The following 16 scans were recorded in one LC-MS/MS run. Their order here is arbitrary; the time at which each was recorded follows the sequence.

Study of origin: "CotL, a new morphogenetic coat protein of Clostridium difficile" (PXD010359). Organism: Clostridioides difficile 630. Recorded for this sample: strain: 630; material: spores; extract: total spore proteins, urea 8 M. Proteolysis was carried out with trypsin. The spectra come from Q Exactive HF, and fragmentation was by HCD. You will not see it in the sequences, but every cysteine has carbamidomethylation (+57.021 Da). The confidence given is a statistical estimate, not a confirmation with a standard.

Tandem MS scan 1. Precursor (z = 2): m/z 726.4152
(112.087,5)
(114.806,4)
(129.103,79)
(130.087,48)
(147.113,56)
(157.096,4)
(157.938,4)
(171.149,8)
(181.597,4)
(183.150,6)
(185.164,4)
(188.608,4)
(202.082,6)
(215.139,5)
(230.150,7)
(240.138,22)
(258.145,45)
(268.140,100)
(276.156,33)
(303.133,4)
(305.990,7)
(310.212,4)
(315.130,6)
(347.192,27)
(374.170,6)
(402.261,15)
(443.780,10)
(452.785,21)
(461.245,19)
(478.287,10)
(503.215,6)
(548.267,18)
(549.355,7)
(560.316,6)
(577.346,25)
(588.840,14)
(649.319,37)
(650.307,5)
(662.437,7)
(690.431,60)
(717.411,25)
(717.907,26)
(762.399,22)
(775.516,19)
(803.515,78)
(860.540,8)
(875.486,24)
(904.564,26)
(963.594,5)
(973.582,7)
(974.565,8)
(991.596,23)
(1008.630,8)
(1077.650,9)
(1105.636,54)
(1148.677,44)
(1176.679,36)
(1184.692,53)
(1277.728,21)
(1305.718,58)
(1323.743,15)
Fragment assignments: 147.113 (y1 +K), 276.156 (y2 +E), 347.192 (y3 +A), 548.267 (y5 +SN), 649.319 (y6 +T), 762.399 (y7 +I), 875.486 (y8 +I), 1184.692 (y11 +PIV), 268.140 (b2 +[-17.0265]-QR), 577.346 (b5 +PIV), 690.431 (b6 +I), 803.515 (b7 +I), 402.261 (b7^2+), 904.564 (b8 +T), 452.785 (b8^2+), 991.596 (b9 +S), 1105.636 (b10 +N), 1176.679 (b11 +A), 588.840 (b11^2+), 1305.718 (b12 +E), 129.103 (y1-H2O), 130.087 (y1-NH3), 258.145 (y2-H2O), 560.316 (b5-NH3), 443.780 (b8-H2O^2+), 973.582 (b9-H2O), 549.355 (a5), 662.437 (a6), 775.516 (a7), 963.594 (a9), 1077.650 (a10), 1148.677 (a11), 1277.728 (a12), 717.411 (precursor-H2O^2+), 717.907 (precursor-NH3^2+), 202.082 (int SN), 215.139 (int IT), 310.212 (int PIV), 315.130 (int NAE), 374.170 (int TSNA), 112.087 (R-NH3 immonium)
Proposed peptides:
1. [-17.0265]-QRPIVIITSNAEK - near certain
RT (min): 61.4

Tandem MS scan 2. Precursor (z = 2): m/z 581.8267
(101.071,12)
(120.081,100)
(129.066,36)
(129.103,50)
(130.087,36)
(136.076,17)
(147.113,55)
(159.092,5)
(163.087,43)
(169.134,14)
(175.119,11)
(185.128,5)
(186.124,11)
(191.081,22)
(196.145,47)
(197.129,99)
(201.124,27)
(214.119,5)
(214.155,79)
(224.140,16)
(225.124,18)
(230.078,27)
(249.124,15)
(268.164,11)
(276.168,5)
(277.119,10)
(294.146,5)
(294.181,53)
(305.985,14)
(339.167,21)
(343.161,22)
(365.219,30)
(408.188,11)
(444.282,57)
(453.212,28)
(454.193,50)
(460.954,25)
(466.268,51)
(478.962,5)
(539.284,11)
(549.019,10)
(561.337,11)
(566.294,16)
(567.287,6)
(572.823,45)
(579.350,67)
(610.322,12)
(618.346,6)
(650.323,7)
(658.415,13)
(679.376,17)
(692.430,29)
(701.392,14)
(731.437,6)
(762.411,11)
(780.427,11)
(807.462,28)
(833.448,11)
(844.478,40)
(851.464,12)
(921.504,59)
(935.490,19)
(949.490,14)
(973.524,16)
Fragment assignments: 147.113 (y1 +K), 294.181 (y2 +F), 365.219 (y3 +A), 466.268 (y4 +T), 579.350 (y5 +L), 692.430 (y6 +I), 807.462 (y7 +D), 921.504 (y8 +N), 129.103 (y1-H2O), 130.087 (y1-NH3), 561.337 (y5-H2O), 224.140 (b2-H2O), 225.124 (b2-NH3), 339.167 (b3-NH3), 453.212 (b4-H2O), 454.193 (b4-NH3), 566.294 (b5-H2O), 679.376 (b6-H2O), 780.427 (b7-H2O), 851.464 (b8-H2O), 101.071 (a1), 214.155 (a2), 572.823 (precursor-H2O^2+), 230.078 (int ND), 343.161 (int IND), 120.081 (F immonium)
Proposed peptides:
1. QINDILTAFK - near certain
RT (min): 79.3

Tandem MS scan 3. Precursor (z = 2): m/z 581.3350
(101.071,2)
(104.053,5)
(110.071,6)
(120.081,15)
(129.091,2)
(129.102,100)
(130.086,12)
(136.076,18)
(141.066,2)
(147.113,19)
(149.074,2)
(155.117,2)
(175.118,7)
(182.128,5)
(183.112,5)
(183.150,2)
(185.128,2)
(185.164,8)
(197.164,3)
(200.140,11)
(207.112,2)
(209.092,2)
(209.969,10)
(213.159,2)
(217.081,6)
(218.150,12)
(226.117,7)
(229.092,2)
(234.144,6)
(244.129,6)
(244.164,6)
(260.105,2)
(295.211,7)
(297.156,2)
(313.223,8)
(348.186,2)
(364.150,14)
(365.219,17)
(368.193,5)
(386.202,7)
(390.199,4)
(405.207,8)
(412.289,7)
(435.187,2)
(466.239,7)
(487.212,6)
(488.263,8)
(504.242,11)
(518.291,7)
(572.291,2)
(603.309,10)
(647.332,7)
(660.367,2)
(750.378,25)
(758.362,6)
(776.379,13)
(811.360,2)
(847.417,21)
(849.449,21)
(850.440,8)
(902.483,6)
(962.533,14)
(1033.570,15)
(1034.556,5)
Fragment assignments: 147.113 (y1 +K), 390.199 (y3 +NE), 504.242 (y4 +N), 603.309 (y5 +V), 750.378 (y6 +F), 849.449 (y7 +V), 962.533 (y8 +I), 1033.570 (y9 +A), 200.140 (b2 +KA), 313.223 (b3 +I), 412.289 (b4 +V), 129.102 (y1-H2O), 130.086 (y1-NH3), 487.212 (y4-NH3), 182.128 (b2-H2O), 183.112 (b2-NH3), 295.211 (b3-H2O), 120.081 (F immonium)
Proposed peptides:
1. KAIVFVNNEK - near certain
RT (min): 30.4

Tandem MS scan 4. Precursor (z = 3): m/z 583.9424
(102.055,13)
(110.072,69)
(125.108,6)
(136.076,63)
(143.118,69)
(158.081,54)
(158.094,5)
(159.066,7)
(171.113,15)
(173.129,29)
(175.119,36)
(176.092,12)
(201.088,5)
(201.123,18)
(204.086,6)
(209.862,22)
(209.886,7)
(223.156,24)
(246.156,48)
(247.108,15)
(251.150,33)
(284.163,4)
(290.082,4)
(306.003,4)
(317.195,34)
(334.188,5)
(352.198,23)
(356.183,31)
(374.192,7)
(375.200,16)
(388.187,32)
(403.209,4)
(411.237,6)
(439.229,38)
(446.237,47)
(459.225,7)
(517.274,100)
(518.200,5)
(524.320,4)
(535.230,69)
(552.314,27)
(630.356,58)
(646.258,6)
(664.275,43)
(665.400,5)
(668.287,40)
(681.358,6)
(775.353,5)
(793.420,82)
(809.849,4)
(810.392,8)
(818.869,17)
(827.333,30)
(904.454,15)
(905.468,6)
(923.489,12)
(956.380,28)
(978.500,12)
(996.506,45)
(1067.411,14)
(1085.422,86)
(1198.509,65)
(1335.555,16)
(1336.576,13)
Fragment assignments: 175.119 (y1 +R), 246.156 (y2 +A), 375.200 (y3 +E), 535.230 (y4 +C), 664.275 (y5 +E), 827.333 (y6 +Y), 956.380 (y7 +E), 1085.422 (y8 +E), 1198.509 (y9 +I), 1335.555 (y10 +H), 668.287 (y10^2+), 775.353 (y12^2+ +TI), 818.869 (y13^2+ +S), 201.123 (b2 +LS), 552.314 (b5 +TIH), 665.400 (b6 +I), 923.489 (b8 +EE), 158.094 (y1-NH3), 518.200 (y4-NH3), 646.258 (y5-H2O), 1067.411 (y8-H2O), 284.163 (b3-H2O), 905.468 (b8-H2O), 173.129 (a2), 524.320 (a5), 201.088 (int EA), 223.156 (int IH-CO), 251.150 (int IH), 290.082 (int EC), 334.188 (int TIH-H2O), 352.198 (int TIH), 439.229 (int STIH), 102.055 (E immonium), 110.072 (H immonium), 136.076 (Y immonium)
Proposed peptides:
1. LSTIHIEEYECEAR - near certain
RT (min): 49.4

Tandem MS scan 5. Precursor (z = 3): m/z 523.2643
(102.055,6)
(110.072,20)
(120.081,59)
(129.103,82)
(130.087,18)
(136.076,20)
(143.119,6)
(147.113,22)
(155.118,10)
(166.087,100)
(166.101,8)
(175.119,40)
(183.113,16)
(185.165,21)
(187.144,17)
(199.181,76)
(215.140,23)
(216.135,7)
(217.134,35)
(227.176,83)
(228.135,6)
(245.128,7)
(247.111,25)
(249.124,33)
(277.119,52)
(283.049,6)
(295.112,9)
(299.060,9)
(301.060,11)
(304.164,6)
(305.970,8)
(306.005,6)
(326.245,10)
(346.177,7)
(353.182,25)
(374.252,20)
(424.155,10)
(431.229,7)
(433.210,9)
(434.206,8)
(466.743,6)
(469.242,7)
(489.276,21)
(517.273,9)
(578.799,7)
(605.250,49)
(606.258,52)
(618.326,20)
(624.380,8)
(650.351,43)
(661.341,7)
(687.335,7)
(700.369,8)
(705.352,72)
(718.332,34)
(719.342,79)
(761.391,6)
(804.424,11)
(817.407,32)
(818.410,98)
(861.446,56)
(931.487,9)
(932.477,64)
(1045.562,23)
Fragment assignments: 175.119 (y1 +R), 374.252 (y3 +KA), 489.276 (y4 +D), 618.326 (y5 +E), 705.352 (y6 +S), 353.182 (y6^2+), 804.424 (y7 +V), 861.446 (y8 +G), 431.229 (y8^2+), 932.477 (y9 +A), 466.743 (y9^2+), 1045.562 (y10 +L), 661.341 (y12^2+ +FE), 247.111 (b2 +VM[+15.9949]), 687.335 (y6-H2O), 578.799 (y11-H2O^2+), 183.113 (b2-CH4SO), 700.369 (b7-CH4SO), 228.135 (int AGV), 424.155 (int M[+15.9949]FE), 102.055 (E immonium), 120.081 (F immonium)
Proposed peptides:
1. VM[+15.9949]FELAGVSEDKAR - near certain
RT (min): 52.4

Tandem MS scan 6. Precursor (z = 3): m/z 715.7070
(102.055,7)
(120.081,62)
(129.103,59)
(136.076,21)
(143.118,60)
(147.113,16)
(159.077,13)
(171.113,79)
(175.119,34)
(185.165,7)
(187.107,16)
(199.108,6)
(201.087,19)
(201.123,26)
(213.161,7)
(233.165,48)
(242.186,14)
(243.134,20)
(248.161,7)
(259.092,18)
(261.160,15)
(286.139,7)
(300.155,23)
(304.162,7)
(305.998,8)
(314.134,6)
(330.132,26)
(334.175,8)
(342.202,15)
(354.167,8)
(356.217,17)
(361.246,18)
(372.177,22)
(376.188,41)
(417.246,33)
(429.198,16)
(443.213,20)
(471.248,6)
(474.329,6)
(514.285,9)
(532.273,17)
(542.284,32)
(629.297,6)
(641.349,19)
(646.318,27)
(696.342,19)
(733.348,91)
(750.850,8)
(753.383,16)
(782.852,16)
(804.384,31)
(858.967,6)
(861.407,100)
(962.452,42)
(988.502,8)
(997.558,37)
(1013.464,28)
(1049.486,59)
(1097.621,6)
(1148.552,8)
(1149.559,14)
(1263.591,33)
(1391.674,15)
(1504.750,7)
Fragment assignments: 175.119 (y1 +R), 304.162 (y2 +E), 417.246 (y3 +L), 532.273 (y4 +D), 646.318 (y5 +N), 733.348 (y6 +S), 804.384 (y7 +A), 861.407 (y8 +G), 962.452 (y9 +T), 1049.486 (y10 +S), 1148.552 (y11 +V), 1263.591 (y12 +D), 1391.674 (y13 +K), 696.342 (y13^2+), 1504.750 (y14 +L), 858.967 (y16^2+ +LV), 171.113 (b2 +VA), 300.155 (b3 +E), 429.198 (b4 +E), 542.284 (b5 +L), 641.349 (b6 +V), 997.558 (b9 +LKD), 143.118 (a2), 514.285 (a5), 159.077 (int TG), 185.165 (int LV-CO), 187.107 (int VS), 201.087 (int AE), 213.161 (int LV), 242.186 (int LK), 243.134 (int EL), 259.092 (int EE), 330.132 (int AEE), 342.202 (int ELV), 354.167 (int EEL-H2O), 372.177 (int EEL), 443.213 (int AEEL), 471.248 (int EELV), 102.055 (E immonium)
Proposed peptides:
1. VAEELVLKDVSTGASNDLER - near certain
RT (min): 62.9

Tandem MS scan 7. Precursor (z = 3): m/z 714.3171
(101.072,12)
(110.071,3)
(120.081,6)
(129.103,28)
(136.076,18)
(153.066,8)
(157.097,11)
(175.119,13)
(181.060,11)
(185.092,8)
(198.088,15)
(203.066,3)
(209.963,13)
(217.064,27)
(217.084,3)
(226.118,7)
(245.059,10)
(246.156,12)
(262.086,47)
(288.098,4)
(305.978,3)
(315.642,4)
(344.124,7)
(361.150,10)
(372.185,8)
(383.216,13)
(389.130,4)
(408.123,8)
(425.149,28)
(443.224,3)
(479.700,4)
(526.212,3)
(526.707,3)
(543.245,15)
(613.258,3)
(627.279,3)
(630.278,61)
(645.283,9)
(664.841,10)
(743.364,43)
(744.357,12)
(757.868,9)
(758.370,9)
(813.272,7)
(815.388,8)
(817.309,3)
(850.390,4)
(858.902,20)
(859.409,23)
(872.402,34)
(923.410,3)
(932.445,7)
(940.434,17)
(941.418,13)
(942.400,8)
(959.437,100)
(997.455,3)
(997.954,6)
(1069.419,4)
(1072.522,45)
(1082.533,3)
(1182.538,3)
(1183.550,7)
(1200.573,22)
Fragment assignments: 175.119 (y1 +R), 246.156 (y2 +A), 383.216 (y3 +H), 543.245 (y4 +C), 630.278 (y5 +S), 315.642 (y5^2+), 743.364 (y6 +L), 372.185 (y6^2+), 872.402 (y7 +E), 959.437 (y8 +S), 1072.522 (y9 +I), 1200.573 (y10 +Q), 664.841 (y11^2+ +K), 757.868 (y13^2+ +AD), 815.388 (y14^2+ +D), 858.902 (y15^2+ +S), 940.434 (y16^2+ +Y), 997.455 (y17^2+ +N), 262.086 (b2 +M[+15.9949]N), 425.149 (b3 +Y), 813.272 (b7), 1069.419 (b9 +KQ), 941.418 (y8-H2O), 1183.550 (y10-NH3), 850.390 (y15-NH3^2+), 198.088 (b2-CH4SO), 245.059 (b2-NH3), 361.150 (b3-CH4SO), 408.123 (b3-NH3), 526.707 (b9-NH3^2+), 203.066 (int SD), 217.084 (int SE), 389.130 (int SDAD), 443.224 (int ADKQ), 101.072 (Q immonium), 110.071 (H immonium), 136.076 (Y immonium), 758.370 (y13^2+ M+1), 859.409 (y15^2+ M+1), 997.954 (y17^2+ M+1)
Proposed peptides:
1. M[+15.9949]NYSDADKQISELSCHAR - near certain
RT (min): 39.3

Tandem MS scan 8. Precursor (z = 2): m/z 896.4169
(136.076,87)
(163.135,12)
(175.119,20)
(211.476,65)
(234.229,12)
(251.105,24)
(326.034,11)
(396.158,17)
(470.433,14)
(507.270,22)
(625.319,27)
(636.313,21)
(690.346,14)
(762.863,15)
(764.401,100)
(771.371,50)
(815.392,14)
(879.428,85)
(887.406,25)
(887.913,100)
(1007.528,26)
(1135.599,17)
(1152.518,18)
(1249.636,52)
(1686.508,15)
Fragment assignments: 175.119 (y1 +R), 507.270 (y4 +NAF), 636.313 (y5 +E), 764.401 (y6 +K), 879.428 (y7 +D), 1007.528 (y8 +K), 1135.599 (y9 +Q), 1249.636 (y10 +N), 625.319 (y10^2+), 771.371 (y12^2+ +YE), 251.105 (b2 +YS), 762.863 (y12-NH3^2+), 396.158 (b3-H2O), 887.406 (precursor-H2O^2+), 887.913 (precursor-NH3^2+), 136.076 (Y immonium)
Proposed peptides:
1. YSYENQKDKENAFR - near certain
RT (min): 21.4

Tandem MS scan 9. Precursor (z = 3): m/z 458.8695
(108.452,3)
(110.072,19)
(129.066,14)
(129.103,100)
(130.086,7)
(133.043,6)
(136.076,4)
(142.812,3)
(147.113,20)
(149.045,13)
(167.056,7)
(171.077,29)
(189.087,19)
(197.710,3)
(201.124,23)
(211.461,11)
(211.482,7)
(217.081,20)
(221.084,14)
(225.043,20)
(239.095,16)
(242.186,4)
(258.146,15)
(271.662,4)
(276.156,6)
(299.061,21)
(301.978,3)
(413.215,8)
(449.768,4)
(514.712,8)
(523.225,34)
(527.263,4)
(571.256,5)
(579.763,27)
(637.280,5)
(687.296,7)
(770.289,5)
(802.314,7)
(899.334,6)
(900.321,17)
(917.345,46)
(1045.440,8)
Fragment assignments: 147.113 (y1 +K), 276.156 (y2 +E), 413.215 (y3 +H), 527.263 (y4 +N), 687.296 (y5 +C), 802.314 (y6 +D), 917.345 (y7 +D), 1045.440 (y8 +K), 523.225 (y8^2+), 579.763 (y9^2+ +I), 637.280 (y10^2+ +D), 217.081 (b2 +TD), 129.103 (y1-H2O), 130.086 (y1-NH3), 258.146 (y2-H2O), 899.334 (y7-H2O), 900.321 (y7-NH3), 514.712 (y8-NH3^2+), 571.256 (y9-NH3^2+), 189.087 (a2), 242.186 (int IK), 110.072 (H immonium), 133.043 (C(cam) immonium)
Proposed peptides:
1. TDIKDDCNHEK - near certain
RT (min): 11.1

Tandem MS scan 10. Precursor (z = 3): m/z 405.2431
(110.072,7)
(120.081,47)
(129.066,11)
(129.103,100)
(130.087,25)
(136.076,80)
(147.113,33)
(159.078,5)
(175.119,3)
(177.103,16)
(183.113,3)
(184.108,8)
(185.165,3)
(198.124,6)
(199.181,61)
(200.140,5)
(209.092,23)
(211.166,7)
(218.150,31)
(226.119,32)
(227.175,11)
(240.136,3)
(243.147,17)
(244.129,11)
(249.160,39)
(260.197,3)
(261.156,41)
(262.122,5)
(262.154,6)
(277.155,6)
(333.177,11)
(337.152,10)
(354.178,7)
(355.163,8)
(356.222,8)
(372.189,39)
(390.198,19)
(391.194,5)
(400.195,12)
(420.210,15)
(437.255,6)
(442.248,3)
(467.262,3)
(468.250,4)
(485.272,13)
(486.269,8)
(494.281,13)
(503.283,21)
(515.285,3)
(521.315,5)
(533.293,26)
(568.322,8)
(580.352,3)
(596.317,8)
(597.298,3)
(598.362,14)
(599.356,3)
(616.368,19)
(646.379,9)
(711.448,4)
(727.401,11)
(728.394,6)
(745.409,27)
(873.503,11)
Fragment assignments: 147.113 (y1 +K), 261.156 (y2 +N), 390.198 (y3 +E), 503.283 (y4 +I), 616.368 (y5 +L), 745.409 (y6 +E), 873.503 (y7 +K), 437.255 (y7^2+), 494.281 (y8^2+ +N), 227.175 (b2 +LI), 598.362 (b5 +NKE), 711.448 (b6 +L), 356.222 (b6^2+), 129.103 (y1-H2O), 130.087 (y1-NH3), 243.147 (y2-H2O), 244.129 (y2-NH3), 372.189 (y3-H2O), 485.272 (y4-H2O), 727.401 (y6-H2O), 728.394 (y6-NH3), 580.352 (b5-H2O), 199.181 (a2)
Proposed peptides:
1. LINKELIENK - near certain
RT (min): 32.8

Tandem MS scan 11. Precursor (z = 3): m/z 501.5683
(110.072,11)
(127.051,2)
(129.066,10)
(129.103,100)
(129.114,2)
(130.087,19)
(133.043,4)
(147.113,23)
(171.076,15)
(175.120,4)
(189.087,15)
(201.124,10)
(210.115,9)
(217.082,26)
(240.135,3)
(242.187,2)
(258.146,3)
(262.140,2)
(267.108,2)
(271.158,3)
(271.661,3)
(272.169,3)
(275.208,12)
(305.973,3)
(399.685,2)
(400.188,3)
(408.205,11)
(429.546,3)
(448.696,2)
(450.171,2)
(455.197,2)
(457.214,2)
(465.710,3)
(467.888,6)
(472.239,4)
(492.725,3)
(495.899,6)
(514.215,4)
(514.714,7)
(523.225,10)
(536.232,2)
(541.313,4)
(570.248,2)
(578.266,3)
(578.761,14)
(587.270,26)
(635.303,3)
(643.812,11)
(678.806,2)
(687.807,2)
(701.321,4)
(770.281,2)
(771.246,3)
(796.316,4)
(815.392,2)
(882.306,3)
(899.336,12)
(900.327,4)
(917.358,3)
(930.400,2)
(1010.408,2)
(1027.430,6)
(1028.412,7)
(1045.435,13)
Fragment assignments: 147.113 (y1 +K), 275.208 (y2 +K), 541.313 (y4 +HE), 271.158 (y4^2+), 815.392 (y6 +CN), 930.400 (y7 +D), 465.710 (y7^2+), 1045.435 (y8 +D), 523.225 (y8^2+), 587.270 (y9^2+ +K), 643.812 (y10^2+ +I), 429.546 (y10^3+), 701.321 (y11^2+ +D), 467.888 (y11^3+), 217.082 (b2 +TD), 678.806 (b11^2+), 129.103 (y1-H2O), 130.087 (y1-NH3), 399.685 (y6-NH3^2+), 1027.430 (y8-H2O), 1028.412 (y8-NH3), 514.215 (y8-H2O^2+), 514.714 (y8-NH3^2+), 578.266 (y9-H2O^2+), 578.761 (y9-NH3^2+), 635.303 (y10-NH3^2+), 189.087 (a2), 495.899 (precursor-NH3^3+), 240.135 (int EK-H2O), 242.187 (int IK), 258.146 (int EK), 267.108 (int HE), 472.239 (int DIKD), 110.072 (H immonium), 133.043 (C(cam) immonium)
Proposed peptides:
1. TDIKDDCNHEKK - near certain
RT (min): 11.5

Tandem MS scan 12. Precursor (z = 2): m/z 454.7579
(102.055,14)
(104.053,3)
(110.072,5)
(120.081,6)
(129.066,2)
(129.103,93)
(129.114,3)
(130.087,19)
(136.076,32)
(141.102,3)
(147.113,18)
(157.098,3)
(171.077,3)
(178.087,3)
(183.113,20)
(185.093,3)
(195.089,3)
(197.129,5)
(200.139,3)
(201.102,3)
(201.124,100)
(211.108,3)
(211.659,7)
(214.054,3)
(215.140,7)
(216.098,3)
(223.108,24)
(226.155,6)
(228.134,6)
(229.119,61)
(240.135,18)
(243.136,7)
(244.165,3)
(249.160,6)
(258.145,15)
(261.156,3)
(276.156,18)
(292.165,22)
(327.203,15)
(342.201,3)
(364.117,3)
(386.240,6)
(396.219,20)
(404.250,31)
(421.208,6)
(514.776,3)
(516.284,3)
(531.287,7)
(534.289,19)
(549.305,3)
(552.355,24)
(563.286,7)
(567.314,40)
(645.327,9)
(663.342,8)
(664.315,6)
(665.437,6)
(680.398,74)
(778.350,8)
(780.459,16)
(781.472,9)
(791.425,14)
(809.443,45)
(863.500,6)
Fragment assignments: 147.113 (y1 +K), 276.156 (y2 +E), 404.250 (y3 +K), 567.314 (y4 +Y), 680.398 (y5 +L), 809.443 (y6 +E), 229.119 (b2 +VE), 342.201 (b3 +L), 129.103 (y1-H2O), 130.087 (y1-NH3), 258.145 (y2-H2O), 386.240 (y3-H2O), 549.305 (y4-H2O), 791.425 (y6-H2O), 396.219 (y6-H2O^2+), 211.108 (b2-H2O), 201.124 (a2), 215.140 (int EL-CO), 243.136 (int EL), 292.165 (int YK), 421.208 (int YKE), 534.289 (int ELYK), 102.055 (E immonium), 136.076 (Y immonium)
Proposed peptides:
1. VELYKEK - near certain
RT (min): 20.1

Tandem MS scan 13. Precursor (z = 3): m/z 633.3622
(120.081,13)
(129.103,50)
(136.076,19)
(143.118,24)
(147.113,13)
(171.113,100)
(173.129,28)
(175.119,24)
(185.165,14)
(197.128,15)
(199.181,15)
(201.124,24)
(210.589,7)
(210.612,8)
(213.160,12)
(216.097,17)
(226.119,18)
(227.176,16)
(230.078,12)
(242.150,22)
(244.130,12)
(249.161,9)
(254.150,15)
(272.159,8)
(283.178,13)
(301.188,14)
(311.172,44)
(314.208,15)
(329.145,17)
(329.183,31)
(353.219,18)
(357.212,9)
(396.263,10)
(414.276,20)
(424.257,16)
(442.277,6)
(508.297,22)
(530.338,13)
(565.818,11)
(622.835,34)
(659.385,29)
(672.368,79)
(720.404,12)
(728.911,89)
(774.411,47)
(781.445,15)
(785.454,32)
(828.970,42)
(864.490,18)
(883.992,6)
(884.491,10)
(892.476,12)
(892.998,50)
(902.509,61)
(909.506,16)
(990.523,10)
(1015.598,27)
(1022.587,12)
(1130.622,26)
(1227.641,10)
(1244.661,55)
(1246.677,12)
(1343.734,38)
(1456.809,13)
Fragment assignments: 175.119 (y1 +R), 530.338 (y4 +NKL), 659.385 (y5 +E), 774.411 (y6 +D), 902.509 (y7 +K), 1015.598 (y8 +I), 508.297 (y8^2+), 1130.622 (y9 +D), 565.818 (y9^2+), 1244.661 (y10 +N), 622.835 (y10^2+), 1343.734 (y11 +V), 672.368 (y11^2+), 1456.809 (y12 +I), 728.911 (y12^2+), 785.454 (y13^2+ +I), 828.970 (y14^2+ +S), 864.490 (y15^2+ +A), 892.998 (y16^2+ +G), 171.113 (b2 +LG), 242.150 (b3 +A), 329.183 (b4 +S), 884.491 (y7-H2O), 1227.641 (y10-NH3), 720.404 (y12-NH3^2+), 883.992 (y16-H2O^2+), 311.172 (b4-H2O), 424.257 (b5-H2O), 143.118 (a2), 301.188 (a4), 173.129 (int SI-CO), 185.165 (int IV-CO), 199.181 (int II-CO), 201.124 (int SI), 213.160 (int IV), 216.097 (int GAS), 227.176 (int II), 230.078 (int ND), 244.130 (int KD), 254.150 (int ASI-H2O), 272.159 (int ASI), 314.208 (int SII), 329.145 (int VND), 357.212 (int DIK)
Proposed peptides:
1. LGASIIVNDIKDENKLR - near certain
RT (min): 59.3

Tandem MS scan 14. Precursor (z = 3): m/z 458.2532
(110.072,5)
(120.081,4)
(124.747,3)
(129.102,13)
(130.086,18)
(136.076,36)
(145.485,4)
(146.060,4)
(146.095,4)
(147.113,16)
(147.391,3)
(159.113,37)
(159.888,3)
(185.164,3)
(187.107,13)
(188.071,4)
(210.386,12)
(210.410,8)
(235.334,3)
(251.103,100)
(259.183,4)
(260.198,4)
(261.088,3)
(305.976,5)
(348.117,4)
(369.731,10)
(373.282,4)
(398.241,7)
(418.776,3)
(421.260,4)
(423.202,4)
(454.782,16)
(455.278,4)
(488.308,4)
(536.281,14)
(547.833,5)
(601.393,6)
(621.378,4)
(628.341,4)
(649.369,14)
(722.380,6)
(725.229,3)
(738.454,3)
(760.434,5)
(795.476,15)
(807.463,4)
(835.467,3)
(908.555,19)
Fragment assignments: 147.113 (y1 +K), 260.198 (y2 +I), 373.282 (y3 +L), 488.308 (y4 +D), 601.393 (y5 +L), 738.454 (y6 +H), 369.731 (y6^2+), 795.476 (y7 +G), 398.241 (y7^2+), 908.555 (y8 +L), 454.782 (y8^2+), 547.833 (y10^2+ +SV), 129.102 (y1-H2O), 130.086 (y1-NH3), 261.088 (b2-H2O), 348.117 (b3-H2O), 251.103 (a2), 159.113 (int SV-CO), 187.107 (int SV), 421.260 (int LGHL), 423.202 (int GHLD), 110.072 (H immonium), 136.076 (Y immonium)
Proposed peptides:
1. DYSVLGHLDLIK - near certain
RT (min): 82.5

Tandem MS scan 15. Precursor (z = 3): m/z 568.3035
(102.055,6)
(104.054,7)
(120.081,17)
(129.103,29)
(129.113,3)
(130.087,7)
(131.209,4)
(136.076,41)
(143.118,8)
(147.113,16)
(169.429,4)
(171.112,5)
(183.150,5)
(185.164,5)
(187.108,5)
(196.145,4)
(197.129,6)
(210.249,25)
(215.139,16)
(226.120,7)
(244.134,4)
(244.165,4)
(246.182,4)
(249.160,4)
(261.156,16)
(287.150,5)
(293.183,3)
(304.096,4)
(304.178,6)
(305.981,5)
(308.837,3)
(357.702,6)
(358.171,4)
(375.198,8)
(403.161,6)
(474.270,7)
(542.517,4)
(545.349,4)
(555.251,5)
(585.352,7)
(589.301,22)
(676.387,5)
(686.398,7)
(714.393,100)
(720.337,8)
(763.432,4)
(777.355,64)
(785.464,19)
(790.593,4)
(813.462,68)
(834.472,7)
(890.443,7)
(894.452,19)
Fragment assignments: 147.113 (y1 +K), 261.156 (y2 +N), 375.198 (y3 +N), 474.270 (y4 +V), 589.301 (y5 +D), 720.337 (y6 +M), 777.355 (y7 +G), 890.443 (y8 +I), 304.178 (b2 +FR), 585.352 (b5 +PIA), 293.183 (b5^2+), 714.393 (b6 +E), 357.702 (b6^2+), 813.462 (b7 +V), 129.103 (y1-H2O), 130.087 (y1-NH3), 244.134 (y2-NH3), 358.171 (y3-NH3), 287.150 (b2-NH3), 686.398 (a6), 785.464 (a7), 143.118 (int IG-CO), 171.112 (int IG), 304.096 (int GMD), 102.055 (E immonium), 104.054 (M immonium), 120.081 (F immonium), 129.113 (R immonium)
Proposed peptides:
1. FRPIAEVIGMDVNNK - near certain
RT (min): 69.2

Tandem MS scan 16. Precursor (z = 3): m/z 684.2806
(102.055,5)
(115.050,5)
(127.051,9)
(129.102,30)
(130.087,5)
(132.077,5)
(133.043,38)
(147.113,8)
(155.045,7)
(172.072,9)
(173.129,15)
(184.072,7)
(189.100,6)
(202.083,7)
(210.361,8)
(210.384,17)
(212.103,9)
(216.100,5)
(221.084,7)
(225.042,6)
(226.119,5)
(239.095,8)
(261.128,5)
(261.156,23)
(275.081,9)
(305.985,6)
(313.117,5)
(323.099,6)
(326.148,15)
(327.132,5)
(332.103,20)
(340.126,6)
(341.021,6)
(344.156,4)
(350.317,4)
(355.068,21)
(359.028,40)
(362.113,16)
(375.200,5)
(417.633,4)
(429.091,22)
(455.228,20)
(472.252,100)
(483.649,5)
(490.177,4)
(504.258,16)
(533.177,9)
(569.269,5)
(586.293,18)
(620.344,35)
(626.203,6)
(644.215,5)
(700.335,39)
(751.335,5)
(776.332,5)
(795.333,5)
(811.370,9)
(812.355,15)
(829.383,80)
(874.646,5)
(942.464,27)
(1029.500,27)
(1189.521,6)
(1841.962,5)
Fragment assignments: 147.113 (y1 +K), 261.156 (y2 +N), 375.200 (y3 +N), 472.252 (y4 +P), 586.293 (y5 +N), 700.335 (y6 +N), 829.383 (y7 +E), 942.464 (y8 +I), 1029.500 (y9 +S), 1189.521 (y10 +C), 172.072 (b2 +GN), 332.103 (b3 +C), 533.177 (b5 +NS), 129.102 (y1-H2O), 130.087 (y1-NH3), 455.228 (y4-NH3), 569.269 (y5-NH3), 811.370 (y7-H2O), 812.355 (y7-NH3), 155.045 (b2-NH3), 644.215 (b6-NH3), 184.072 (int NS-H2O), 202.083 (int NS), 212.103 (int NP), 216.100 (int SQ), 275.081 (int NC), 326.148 (int NNP), 362.113 (int CNS), 102.055 (E immonium), 133.043 (C(cam) immonium)
Proposed peptides:
1. GNCNSQSNCSIENNPNNK - near certain
RT (min): 16.8